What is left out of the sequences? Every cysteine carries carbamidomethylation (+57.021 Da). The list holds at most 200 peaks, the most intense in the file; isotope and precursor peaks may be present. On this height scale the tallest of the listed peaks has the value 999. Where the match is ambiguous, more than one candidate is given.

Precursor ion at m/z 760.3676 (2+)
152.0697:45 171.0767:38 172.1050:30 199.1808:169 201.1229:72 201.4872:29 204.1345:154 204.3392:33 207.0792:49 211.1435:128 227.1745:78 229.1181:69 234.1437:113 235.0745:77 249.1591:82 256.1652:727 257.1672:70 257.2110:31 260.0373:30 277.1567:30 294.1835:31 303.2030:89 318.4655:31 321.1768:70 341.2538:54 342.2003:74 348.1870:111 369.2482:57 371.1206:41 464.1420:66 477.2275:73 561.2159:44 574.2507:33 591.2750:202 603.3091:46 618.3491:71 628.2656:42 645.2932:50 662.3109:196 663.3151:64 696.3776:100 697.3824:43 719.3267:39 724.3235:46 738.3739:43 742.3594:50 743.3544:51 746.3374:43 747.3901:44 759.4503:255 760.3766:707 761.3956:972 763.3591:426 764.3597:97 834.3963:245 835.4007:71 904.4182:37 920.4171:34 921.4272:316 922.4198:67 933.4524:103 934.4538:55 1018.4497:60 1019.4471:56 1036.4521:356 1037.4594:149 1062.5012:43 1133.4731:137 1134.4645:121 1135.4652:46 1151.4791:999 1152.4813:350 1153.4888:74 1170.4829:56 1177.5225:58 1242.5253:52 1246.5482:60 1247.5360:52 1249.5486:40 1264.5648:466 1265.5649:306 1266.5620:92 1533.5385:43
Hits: {"AAIIDDSATANENSK": "almost certain"}
PTMs: none
Calculated monoisotopic mass: 1518.7162 Da
Explained intensity: 59%
Backbone bonds with an ion: 11 of 14
Residues whose order the peaks leave open: A1-I3, S14-K15
Annotation:
ion	m/z
y2	234.1437
y3	348.1870
y4	477.2275
y5	591.2750
y6	662.3109
y7	763.3591
y8	834.3963
y9	921.4272
y10	1036.4521
y11	1151.4791
y12	1264.5648
b3	256.1652
b4	369.2482
y5-NH3	574.2507
y7-NH3	746.3374
y10-H2O	1018.4497
y11-H2O	1133.4731
y12-H2O	1246.5482
y12-NH3	1247.5360
a4	341.2538
II-CO internal	199.1808
ID-CO internal	201.1229
II internal	227.1745
ID internal	229.1181
IID internal	342.2003
b3 M+1	257.1672
y6 M+1	663.3151
y7 M+1	764.3597
y8 M+1	835.4007
y10-H2O M+1	1019.4471
y10 M+1	1037.4594
y11 M+1	1152.4813
y11 M+2	1153.4888
y12 M+1	1265.5649
y12 M+2	1266.5620

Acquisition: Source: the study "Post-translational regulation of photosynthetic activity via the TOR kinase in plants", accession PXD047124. Sample from Nicotiana benthamiana. The sample: material: leaf; treatment: biotin labelling; extract: streptavidin enrichment of biotinylated proteins. The digestion used trypsin. The fragmentation method was HCD, and the measurements were made on Q Exactive.